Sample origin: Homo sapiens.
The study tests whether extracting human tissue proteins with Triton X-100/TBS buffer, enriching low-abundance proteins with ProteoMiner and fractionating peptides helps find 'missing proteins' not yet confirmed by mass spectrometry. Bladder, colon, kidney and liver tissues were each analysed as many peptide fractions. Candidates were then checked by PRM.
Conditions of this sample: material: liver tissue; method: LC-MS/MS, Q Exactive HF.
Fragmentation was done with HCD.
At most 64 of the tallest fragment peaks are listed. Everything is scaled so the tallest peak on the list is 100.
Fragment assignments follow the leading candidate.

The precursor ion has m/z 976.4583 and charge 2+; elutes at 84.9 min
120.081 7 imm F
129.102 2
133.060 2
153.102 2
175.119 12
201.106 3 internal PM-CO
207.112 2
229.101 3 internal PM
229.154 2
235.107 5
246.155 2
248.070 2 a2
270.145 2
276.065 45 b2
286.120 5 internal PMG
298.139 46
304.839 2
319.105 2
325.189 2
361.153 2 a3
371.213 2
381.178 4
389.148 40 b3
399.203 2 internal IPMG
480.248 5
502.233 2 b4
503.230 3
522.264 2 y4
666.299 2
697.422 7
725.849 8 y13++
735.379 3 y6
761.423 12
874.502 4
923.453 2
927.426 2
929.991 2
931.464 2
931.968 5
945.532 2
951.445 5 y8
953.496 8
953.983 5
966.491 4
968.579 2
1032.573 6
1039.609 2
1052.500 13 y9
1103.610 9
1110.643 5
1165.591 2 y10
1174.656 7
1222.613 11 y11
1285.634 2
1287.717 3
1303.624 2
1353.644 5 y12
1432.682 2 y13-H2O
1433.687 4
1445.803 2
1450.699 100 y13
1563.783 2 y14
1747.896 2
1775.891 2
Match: DC[+57.0215]LIPMGITSENVAERF [0.90]
Modifications: carbamidomethylation on C2; Theoretical neutral mass: 1950.9179 Da; Error: -8.1 ppm; Explained intensity: 57%; Bonds covered: 10 of 16; Neutral mass: 1950.902 Da; Residues whose order the peaks leave open: D1-C2, S10-E11, N12-V13, A14-F17